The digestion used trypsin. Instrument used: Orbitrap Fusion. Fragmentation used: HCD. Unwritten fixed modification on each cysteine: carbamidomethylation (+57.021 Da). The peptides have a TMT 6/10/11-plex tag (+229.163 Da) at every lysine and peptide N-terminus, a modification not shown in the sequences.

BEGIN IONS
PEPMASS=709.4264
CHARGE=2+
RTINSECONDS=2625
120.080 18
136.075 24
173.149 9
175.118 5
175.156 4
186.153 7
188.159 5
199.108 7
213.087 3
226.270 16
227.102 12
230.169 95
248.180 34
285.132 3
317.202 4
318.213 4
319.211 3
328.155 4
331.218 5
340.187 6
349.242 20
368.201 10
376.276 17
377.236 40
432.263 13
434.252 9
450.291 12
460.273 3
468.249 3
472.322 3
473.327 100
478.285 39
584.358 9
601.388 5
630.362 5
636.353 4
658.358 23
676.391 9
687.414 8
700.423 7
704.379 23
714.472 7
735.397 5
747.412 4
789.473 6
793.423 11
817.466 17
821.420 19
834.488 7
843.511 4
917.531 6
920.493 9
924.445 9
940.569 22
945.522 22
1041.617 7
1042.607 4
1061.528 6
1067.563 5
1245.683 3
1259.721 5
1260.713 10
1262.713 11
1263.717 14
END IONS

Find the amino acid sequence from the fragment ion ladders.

The precursor has m/z 709.4264 and charge 2+, which gives a neutral mass of 1416.838 Da.

Series: y; read from: C-terminus; start: water plus a proton (19.018):
y1 376.276: +357.258 = K(+229.16)
y2 473.327: +97.051 = P
y3 601.388: +128.061 = Q
y4 714.472: +113.084 = L/I
y5 843.511: +129.039 = E
y6 940.569: +97.058 = P
y7 1041.617: +101.048 = T
Step from the last y ion to MH+: 376.23 = F with the terminal +229.16

b ladder, read from the N-terminal end, beginning with a proton (1.007):
b1 377.236: +376.229 = F with the terminal +229.16
b2 478.285: +101.049 = T
b4 704.379: +226.094 = a gap that could be E + P
b5 817.466: +113.087 = L/I
b6 945.522: +128.056 = Q
From the last b ion to the whole peptide (MH+ - H2O): 454.31 = a gap that could be K(+229.16) + P

Answer: the peptide is FTPELQPK, with calculated mass 1416.838 Da. The steps do not tell L from I, so the letters chosen there are not shown by the ladders.

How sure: near certain, 99%
Matched peaks: 120.080 [immonium F] | 199.108 [int(TP)] | 227.102 [int(PE)] | 230.169 [whole tag] | 340.187 [int(PEL)] | 349.242 [a_1+] | 376.276 [y_1+] | 377.236 [b_1+] | 450.291 [a_2+] | 460.273 [b_2-H2O+] | 473.327 [y_2+] | 478.285 [b_2+] | 584.358 [y_3-NH3+] | 601.388 [y_3+] | 700.423 [precursor-H2O++] | 704.379 [b_4+] | 714.472 [y_4+] | 789.473 [a_5+] | 817.466 [b_5+] | 843.511 [y_5+] | 917.531 [a_6+] | 940.569 [y_6+] | 945.522 [b_6+] | 1041.617 [y_7+]